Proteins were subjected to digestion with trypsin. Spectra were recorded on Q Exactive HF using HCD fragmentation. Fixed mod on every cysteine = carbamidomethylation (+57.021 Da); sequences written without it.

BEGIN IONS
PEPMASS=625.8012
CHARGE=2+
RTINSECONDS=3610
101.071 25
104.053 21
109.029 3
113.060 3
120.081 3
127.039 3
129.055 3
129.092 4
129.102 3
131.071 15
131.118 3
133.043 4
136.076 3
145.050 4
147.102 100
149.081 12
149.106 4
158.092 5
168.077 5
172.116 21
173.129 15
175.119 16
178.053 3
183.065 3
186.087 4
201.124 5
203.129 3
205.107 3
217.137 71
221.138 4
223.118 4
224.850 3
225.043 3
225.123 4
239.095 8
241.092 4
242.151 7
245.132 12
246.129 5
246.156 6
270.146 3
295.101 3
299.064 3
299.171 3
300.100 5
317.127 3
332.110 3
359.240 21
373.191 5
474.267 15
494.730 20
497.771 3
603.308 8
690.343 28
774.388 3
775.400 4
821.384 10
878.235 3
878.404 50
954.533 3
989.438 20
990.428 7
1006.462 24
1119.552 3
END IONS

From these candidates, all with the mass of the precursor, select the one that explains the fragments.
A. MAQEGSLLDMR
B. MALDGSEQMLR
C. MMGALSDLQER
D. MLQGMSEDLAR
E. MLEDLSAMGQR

It's D: MLQGMSEDLAR.

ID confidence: firm, 99%
Assigned peaks: imm(Q) = 101.071 | imm(M) = 104.053 | y1-17 = 158.092 | y1 = 175.119 | int(QG) = 186.087 | a2 = 217.137 | int(LQ) = 242.151 | b2 = 245.132 | y2 = 246.156 | int(LQG) = 299.171 | int(QGM) = 317.127 | int(SED) = 332.110 | y3 = 359.240 | b3 = 373.191 | y4 = 474.267 | y9-18^2+ = 494.730 | y5 = 603.308 | y6 = 690.343 | y7 = 821.384 | y8 = 878.404 | y9-17 = 989.438 | y9 = 1006.462 | y10 = 1119.552